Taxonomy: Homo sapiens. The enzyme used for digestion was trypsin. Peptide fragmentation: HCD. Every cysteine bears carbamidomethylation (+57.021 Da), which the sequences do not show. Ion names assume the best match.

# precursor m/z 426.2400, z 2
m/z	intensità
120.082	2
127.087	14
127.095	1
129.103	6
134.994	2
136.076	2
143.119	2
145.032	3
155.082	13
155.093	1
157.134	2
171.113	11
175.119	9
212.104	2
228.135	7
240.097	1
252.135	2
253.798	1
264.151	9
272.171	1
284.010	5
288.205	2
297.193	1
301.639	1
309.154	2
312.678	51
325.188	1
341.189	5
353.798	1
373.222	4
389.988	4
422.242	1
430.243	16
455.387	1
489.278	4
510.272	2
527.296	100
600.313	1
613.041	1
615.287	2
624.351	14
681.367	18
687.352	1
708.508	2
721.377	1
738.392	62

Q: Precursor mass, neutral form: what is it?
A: With 1.00728 as the proton mass, (m/z − 1.00728) × 2 = 850.465 Da.

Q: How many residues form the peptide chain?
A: 9 residues.

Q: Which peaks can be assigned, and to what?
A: 175.119 -> y1 | 373.222 -> y3 | 430.243 -> y4 | 527.296 -> y5 | 264.151 -> y5++ | 624.351 -> y6 | 312.678 -> y6++ | 681.367 -> y7 | 341.189 -> y7++ | 738.392 -> y8 | 171.113 -> b2 | 228.135 -> b3 | 325.188 -> b4 | 422.242 -> b5 | 510.272 -> y5-NH3 | 143.119 -> a2 | 297.193 -> a4 | 127.087 -> internal GP-CO | 155.082 -> internal GP | 212.104 -> internal GGP | 252.135 -> internal GPP | 309.154 -> internal GGPP

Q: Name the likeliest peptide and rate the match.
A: LGGPPGPTR (firm)

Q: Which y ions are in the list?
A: y1, y3, y4, y5, y6, y7 and y8.

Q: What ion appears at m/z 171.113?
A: m/z 171.113 is assigned as b2, that is, the first 2 residues (LG), charge 1+.